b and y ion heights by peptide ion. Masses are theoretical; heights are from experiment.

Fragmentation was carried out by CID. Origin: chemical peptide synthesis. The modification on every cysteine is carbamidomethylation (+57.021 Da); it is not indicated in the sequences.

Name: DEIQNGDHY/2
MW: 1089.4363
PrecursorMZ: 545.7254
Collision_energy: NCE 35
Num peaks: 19
182.081 4 y1
245.077 83 b2
246.098 6 y4^2
319.140 6 y2
358.161 47 b3
367.149 2 y6^2
423.691 60 y7^2
434.167 8 y3
455.188 8 b8^2
486.219 15 b4
488.212 3 y8^2
491.188 33 y4
600.262 13 b5
605.231 76 y5
657.284 2 b6
733.290 100 y6
772.311 2 b7
846.374 73 y7
909.370 5 b8

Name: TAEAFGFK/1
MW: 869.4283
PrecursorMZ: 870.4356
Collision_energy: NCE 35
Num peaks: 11
294.181 10 y2
302.135 6 b3
351.203 49 y3
373.172 10 b4
498.271 72 y4
520.240 7 b5
569.308 100 y5
577.262 22 b6
698.351 40 y6
724.330 22 b7
769.388 7 y7

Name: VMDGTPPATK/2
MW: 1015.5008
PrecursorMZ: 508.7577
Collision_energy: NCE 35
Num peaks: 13
231.116 21 b2
248.160 2 y2
346.143 10 b3
403.165 2 b4
416.250 4 y4
459.223 9 y9^2
513.303 6 y5
614.351 6 y6
671.372 16 y7
769.355 5 b8
786.399 100 y8
870.403 1 b9
917.440 3 y9

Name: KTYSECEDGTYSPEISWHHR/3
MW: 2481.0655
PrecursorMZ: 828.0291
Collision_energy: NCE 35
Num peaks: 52
240.626 1 b4^2
312.178 16 y2
318.162 3 y4^2
361.678 5 y5^2
385.163 2 b6^2
393.213 4 b3
418.220 12 y6^2
449.237 19 y3
480.245 4 b4
482.741 4 y7^2
507.198 2 b8^2
531.267 64 y8^2
535.708 4 b9^2
574.783 36 y9^2
586.232 5 b10^2
609.288 10 b5
635.316 23 y4
656.315 13 y10^2
667.764 6 b11^2
706.839 12 y11^2
711.280 9 b12^2
722.348 62 y5
735.350 57 y12^2
759.806 4 b13^2
769.319 10 b6
792.863 27 y13^2
835.432 19 y6
857.384 4 y14^2
880.870 6 b15^2
898.361 7 b7
924.386 6 b16^2
937.400 20 y15^2
964.475 17 y7
1001.921 12 y16^2
1013.388 32 b8
1017.425 3 b17^2
1045.437 35 y17^2
1061.528 100 y8
1070.410 5 b9
1085.955 28 b18^2
1126.969 56 y18^2
1148.560 27 y9
1154.484 37 b19^2
1171.457 23 b10
1177.493 90 y19^2
1311.623 7 y10
1334.521 12 b11
1412.671 2 y11
1421.553 23 b12
1469.692 4 y12
1647.648 5 b14
1760.732 2 b15

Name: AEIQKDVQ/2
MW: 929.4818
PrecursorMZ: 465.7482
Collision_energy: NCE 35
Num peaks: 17
147.076 16 y1
201.087 43 b2
246.145 4 y2
285.666 3 b5^2
314.171 17 b3
343.179 2 b6^2
361.172 3 y3
365.708 100 y6^2
392.714 3 b7^2
430.230 5 y7^2
442.230 11 b4
489.267 26 y4
570.325 3 b5
617.325 55 y5
685.352 7 b6
730.409 78 y6
784.420 57 b7

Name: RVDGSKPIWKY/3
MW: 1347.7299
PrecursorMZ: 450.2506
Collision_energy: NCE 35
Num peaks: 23
182.081 24 y1
248.631 7 y3^2
256.177 2 b2
310.176 7 y2
322.180 2 b6^2
353.700 100 y5^2
371.204 43 b3
417.747 73 y6^2
427.248 13 b8^2
428.225 27 b4
461.263 4 y7^2
489.774 45 y8^2
496.255 18 y3
515.257 47 b5
520.288 35 b9^2
547.287 1 y9^2
584.335 64 b10^2
596.822 3 y10^2
609.340 10 y4
643.352 50 b6
706.392 42 y5
853.489 4 b8
1039.568 1 b9

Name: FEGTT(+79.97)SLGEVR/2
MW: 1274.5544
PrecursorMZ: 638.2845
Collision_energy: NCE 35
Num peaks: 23
274.187 56 y2
277.118 43 b2
330.687 2 y6^2
334.140 10 b3
403.230 16 y3
421.194 1 y7^2
435.187 10 b4
460.251 81 y4
471.718 2 y8^2
500.229 38 y9^2
564.750 15 y10^2
573.336 35 y5
616.201 29 b5
660.367 37 y6
703.233 3 b6
816.318 6 b7
841.382 14 y7
873.339 3 b8
942.429 9 y8
999.451 100 y9
1002.382 8 b9
1101.450 9 b10
1128.493 11 y10

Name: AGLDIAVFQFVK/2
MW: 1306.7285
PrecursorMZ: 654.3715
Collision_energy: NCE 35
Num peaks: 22
242.150 2 b3
246.181 3 y2
357.177 19 b4
384.226 3 y6^2
393.250 16 y3
470.261 31 b5
521.308 23 y4
533.800 9 y9^2
541.298 28 b6
590.342 11 y10^2
618.853 6 y11^2
640.366 36 b7
668.377 61 y5
767.445 53 y6
787.435 17 b8
838.482 100 y7
915.493 16 b9
951.566 21 y8
1062.562 7 b10
1066.593 20 y9
1161.630 28 b11
1179.677 6 y10

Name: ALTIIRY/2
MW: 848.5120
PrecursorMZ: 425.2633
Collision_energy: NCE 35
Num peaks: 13
182.081 14 y1
185.128 28 b2
286.176 15 b3
333.203 19 y5^2
334.726 13 b6^2
338.182 11 y2
389.745 4 y6^2
399.260 13 b4
451.266 40 y3
512.344 6 b5
564.350 23 y4
665.398 100 y5
668.445 31 b6

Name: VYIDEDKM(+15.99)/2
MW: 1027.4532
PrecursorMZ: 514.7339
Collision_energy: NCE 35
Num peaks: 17
166.053 7 y1
263.139 34 b2
269.613 5 y4^2
294.148 2 y2
376.223 8 b3
383.668 6 y6^2
409.175 8 y3
432.211 12 b7^2
465.200 8 y7^2
491.250 7 b4
538.218 6 y4
620.293 5 b5
653.245 43 y5
735.320 3 b6
766.329 100 y6
863.415 11 b7
929.392 6 y7

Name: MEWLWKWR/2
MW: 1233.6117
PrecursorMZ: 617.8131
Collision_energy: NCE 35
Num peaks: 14
261.090 9 b2
361.198 23 y2
447.170 26 b3
487.772 100 y6^2
489.293 26 y3
552.293 11 y7^2
560.254 14 b4
675.373 59 y4
746.333 10 b5
788.457 33 y5
874.428 1 b6
974.536 26 y6
1060.507 6 b7
1103.578 4 y7

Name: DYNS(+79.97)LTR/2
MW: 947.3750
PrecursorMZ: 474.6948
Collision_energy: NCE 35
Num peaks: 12
175.119 32 y1
276.167 36 y2
279.098 38 b2
335.650 7 y5^2
389.251 16 y3
393.140 7 b3
417.181 64 y6^2
556.249 23 y4
560.139 2 b4
670.292 100 y5
673.223 2 b5
774.271 5 b6

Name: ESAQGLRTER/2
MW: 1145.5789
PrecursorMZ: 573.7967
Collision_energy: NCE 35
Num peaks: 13
175.119 15 y1
304.162 4 y2
366.212 4 y6^2
405.209 14 y3
422.220 2 b8^2
430.241 3 y7^2
465.759 9 y8^2
509.275 100 y9^2
561.310 1 y4
731.416 3 y6
742.384 5 b7
843.432 8 b8
972.474 32 b9